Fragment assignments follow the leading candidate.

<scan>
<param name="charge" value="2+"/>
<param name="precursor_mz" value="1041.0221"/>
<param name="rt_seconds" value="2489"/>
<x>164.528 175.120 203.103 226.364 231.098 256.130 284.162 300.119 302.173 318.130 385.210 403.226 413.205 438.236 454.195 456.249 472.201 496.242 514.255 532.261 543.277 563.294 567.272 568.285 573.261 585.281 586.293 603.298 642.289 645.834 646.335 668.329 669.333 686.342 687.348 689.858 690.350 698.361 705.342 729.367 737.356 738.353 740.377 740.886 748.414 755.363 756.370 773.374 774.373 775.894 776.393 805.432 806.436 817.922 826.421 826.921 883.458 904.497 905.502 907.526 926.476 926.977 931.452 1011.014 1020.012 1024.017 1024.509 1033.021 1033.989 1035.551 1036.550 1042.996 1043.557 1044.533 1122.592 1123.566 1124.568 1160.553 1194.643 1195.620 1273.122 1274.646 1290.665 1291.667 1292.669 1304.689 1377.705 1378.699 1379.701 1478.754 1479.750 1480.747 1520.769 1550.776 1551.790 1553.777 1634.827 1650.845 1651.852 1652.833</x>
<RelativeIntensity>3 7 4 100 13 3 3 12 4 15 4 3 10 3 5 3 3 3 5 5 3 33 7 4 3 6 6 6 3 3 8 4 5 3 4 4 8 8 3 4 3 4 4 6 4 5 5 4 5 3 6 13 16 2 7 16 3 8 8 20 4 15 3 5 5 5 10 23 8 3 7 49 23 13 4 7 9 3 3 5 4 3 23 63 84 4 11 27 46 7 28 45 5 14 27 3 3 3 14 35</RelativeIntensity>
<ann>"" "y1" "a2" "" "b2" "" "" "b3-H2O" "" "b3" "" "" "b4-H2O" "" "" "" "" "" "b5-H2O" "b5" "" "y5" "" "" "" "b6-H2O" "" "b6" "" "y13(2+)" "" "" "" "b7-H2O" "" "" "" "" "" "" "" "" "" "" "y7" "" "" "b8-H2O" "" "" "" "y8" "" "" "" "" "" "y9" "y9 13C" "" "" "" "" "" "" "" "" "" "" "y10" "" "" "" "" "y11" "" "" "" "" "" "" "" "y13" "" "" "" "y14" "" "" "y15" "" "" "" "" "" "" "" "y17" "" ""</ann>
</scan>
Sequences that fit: {"TESITATSPASMVGGKPGSFR": "secure, 99%"}
Modified residues: none
Formula: C88H145N25O31S
Theoretical neutral mass: 2080.0259 Da
Explained intensity: 19%
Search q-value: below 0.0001
Protein match: Insulin receptor substrate 1 (IRS1, P35568)
Residues: 305-325
Precursor neutral mass: 2080.030 Da
Order not shown by the fragments: T1-E2, P9-A10, G15-K16, P17-F20

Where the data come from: The sample comes from Homo sapiens. Experimental condition: strain: MCF7; material: cells; extract: pan-14-3-3 immunoprecipitation. Proteolysis: trypsin. Fragmentation: HCD; instrument: Orbitrap Exploris 480.